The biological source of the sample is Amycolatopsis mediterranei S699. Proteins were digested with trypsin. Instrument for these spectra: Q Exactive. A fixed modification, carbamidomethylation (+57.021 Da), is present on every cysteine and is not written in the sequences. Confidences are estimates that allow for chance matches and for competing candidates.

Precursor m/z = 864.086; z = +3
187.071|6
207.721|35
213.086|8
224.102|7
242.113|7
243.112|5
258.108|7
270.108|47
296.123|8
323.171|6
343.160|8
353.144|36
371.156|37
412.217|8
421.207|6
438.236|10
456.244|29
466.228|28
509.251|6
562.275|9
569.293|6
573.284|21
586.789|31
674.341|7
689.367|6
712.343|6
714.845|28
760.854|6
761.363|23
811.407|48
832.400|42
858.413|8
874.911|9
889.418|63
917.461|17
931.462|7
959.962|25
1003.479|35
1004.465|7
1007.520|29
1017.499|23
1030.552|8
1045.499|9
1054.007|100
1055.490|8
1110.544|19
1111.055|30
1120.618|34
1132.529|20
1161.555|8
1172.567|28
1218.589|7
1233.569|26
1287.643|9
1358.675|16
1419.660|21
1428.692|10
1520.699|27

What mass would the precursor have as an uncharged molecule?
First m/z − 1.00728, then × 3: 2589.236 Da.

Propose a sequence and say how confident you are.
GPDTITSGLEVTWTDKPTEWSNR [0.99]

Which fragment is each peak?
213.09	internal PD
242.11	a3
270.11	b3
343.16	a4
353.14	b4-18
371.16	b4
456.24	internal KPTE
466.23	b5-18
509.25	y8^2
562.28	y4
760.85	y12^2
858.41	precursor-17^3
874.91	y14^2
889.42	y7
931.46	y15^2
959.96	y16^2
1003.48	y17^2
1017.50	y8
1045.50	y18-17^2
1054.01	y18^2
1110.54	y19^2
1111.06	y19^2 M+1
1132.53	y9
1218.59	y21^2
1233.57	y10
1419.66	y11
1520.70	y12
Likely interfering peptide: GAELAEQLDLTGLDQR [z=2] - b3 258.11, y8 917.46, y9 1030.55, y11 1287.64, y12 1358.68